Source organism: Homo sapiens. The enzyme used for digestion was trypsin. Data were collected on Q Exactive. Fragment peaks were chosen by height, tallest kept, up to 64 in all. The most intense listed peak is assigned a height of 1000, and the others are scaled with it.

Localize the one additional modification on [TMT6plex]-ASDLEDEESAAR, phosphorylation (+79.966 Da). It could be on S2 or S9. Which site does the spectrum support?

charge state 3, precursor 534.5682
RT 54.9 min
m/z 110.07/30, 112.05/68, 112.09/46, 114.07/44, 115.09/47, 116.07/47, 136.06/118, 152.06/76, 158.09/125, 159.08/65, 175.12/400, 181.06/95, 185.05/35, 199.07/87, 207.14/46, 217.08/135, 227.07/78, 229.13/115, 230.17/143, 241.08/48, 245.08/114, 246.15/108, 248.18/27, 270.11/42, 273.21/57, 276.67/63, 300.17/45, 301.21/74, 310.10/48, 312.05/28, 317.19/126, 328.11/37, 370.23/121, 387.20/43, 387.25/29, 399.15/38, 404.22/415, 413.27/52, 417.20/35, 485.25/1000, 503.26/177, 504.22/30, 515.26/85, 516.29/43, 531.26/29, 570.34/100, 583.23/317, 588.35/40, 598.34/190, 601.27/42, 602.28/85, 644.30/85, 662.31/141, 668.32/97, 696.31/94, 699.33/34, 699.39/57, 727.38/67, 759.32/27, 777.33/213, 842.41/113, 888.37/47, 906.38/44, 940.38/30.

The site is S2, that is, [TMT6plex]-AS[Phospho]DLEDEESAAR. Ion evidence (y4 at 404.22, b3 at 583.23 and y7 at 777.33) fits S2, not S9.

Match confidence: 0.99
Fragment annotation: imm R-NH3 112.09; y1-NH3 158.09; internal-SA 159.08; y1 175.12; internal-ES-H2O 199.07; internal-ES 217.08; internal-ED-H2O 227.07; y2-NH3 229.13; tag ion 230.17; internal-ED 245.08; y2 246.15; a1 273.21; y3-NH3 300.17; b1 301.21; y3 317.19; b2-H3PO4 370.23; y4-NH3 387.20; y4 404.22; b3-H3PO4 485.25; y5-H2O 515.26; b3 583.23; b4-H3PO4 598.34; y6-H2O 644.30; y6 662.31; a4 668.32; b4 696.31; b5-H3PO4 727.38; y7-H2O 759.32; y7 777.33; b6-H3PO4 842.41; y8-H2O 888.37; y8 906.38; b6 940.38